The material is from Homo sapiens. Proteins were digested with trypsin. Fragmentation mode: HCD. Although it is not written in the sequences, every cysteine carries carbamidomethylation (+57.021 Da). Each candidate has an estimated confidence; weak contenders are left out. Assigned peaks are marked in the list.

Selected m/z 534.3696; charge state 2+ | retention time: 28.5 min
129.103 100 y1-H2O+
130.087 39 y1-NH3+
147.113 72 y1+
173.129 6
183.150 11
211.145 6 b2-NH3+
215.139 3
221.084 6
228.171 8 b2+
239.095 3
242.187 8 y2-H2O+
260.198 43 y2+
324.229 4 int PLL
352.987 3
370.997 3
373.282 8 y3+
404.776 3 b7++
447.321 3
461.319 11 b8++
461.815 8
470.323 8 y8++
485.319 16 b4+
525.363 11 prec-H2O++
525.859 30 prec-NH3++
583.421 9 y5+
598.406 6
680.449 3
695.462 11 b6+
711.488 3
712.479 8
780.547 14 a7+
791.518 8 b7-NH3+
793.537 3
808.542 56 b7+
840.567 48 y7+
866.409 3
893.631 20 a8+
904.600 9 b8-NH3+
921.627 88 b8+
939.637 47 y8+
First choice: KVTRPLLLK
Confidence in the match: 0.99
Modified residues: none | Formula: C50H94N14O11 | Precursor error: +1.9 ppm | Share of listed intensity explained: 90% | Bonds covered: 6 of 8 | Order taken from the database: T3-R4, P5-L6